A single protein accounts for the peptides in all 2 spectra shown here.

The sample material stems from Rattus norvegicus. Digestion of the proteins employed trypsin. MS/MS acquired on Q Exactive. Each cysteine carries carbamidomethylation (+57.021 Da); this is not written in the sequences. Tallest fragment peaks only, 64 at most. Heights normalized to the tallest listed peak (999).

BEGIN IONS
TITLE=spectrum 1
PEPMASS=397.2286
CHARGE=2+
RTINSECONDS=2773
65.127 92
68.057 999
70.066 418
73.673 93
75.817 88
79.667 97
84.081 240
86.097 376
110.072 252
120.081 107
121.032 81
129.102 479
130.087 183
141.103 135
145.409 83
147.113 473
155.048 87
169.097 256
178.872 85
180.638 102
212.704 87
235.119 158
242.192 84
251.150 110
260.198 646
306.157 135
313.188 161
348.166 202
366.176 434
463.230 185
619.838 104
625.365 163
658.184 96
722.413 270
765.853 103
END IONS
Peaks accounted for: y1 at 147.113, y2 at 260.198, y5 at 625.365, y5++ at 313.188, y6 at 722.413, b2 at 169.097, b3 at 306.157, y1-H2O at 129.102, y1-NH3 at 130.087, a2 at 141.103, int(PH) at 235.119, int(HL) at 251.150, int(HLD) at 366.176, int(PHLD) at 463.230, Imm-P at 70.066, Imm-K-NH3 at 84.081, Imm-L/I at 86.097, Imm-H at 110.072
Candidate: APHLDLK
Conf.: 0.90

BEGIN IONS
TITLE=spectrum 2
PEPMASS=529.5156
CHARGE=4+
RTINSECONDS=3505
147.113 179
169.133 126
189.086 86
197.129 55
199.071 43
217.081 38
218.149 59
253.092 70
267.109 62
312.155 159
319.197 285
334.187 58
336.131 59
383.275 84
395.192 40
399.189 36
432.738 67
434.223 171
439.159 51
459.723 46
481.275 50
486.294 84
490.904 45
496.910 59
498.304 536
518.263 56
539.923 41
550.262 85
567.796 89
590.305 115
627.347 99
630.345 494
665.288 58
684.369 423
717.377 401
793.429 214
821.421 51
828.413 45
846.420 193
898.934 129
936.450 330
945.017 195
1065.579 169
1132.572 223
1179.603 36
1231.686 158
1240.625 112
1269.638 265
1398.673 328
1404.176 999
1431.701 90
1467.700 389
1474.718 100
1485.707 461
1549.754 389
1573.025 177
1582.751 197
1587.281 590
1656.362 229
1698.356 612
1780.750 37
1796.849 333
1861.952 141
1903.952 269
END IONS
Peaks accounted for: y1 at 147.113, y2 at 218.149, y3 at 319.197, y4 at 434.223, y6 at 630.345, y7 at 717.377, y8 at 846.420, y11 at 1179.603, y11++ at 590.305, y13 at 1431.701, y14+++ at 496.910, y15+++ at 539.923, b3 at 383.275, b4 at 498.304, b5 at 627.347, b6 at 684.369, b7 at 821.421, b8 at 936.450, b10 at 1132.572, b11 at 1269.638, b12 at 1398.673, b13 at 1485.707, b14 at 1582.751, b16 at 1796.849, b16++ at 898.934, y8-H2O at 828.413, b4-NH3 at 481.275, b8-H2O++ at 459.723, b13-H2O at 1467.700, a7 at 793.429, int(PV-CO) at 169.133, int(ES-CO) at 189.086, int(PV) at 197.129, int(ES-H2O) at 199.071, int(ES) at 217.081, int(HD) at 253.092, int(HE) at 267.109, int(DPV) at 312.155, int(PVH) at 334.187, int(SPVD) at 399.189, int(DEGH) at 439.159, int(PVHES) at 550.262
Candidate: RLLDEGHDPVHESPVDTAK
Conf.: 0.99

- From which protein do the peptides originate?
  Secretogranin-1 (Chgb, O35314).

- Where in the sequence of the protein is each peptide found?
  RLLDEGHDPVHESPVDTAK (434-452), APHLDLK (589-595).

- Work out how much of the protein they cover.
  4% of the sequence (26 out of 675 residues).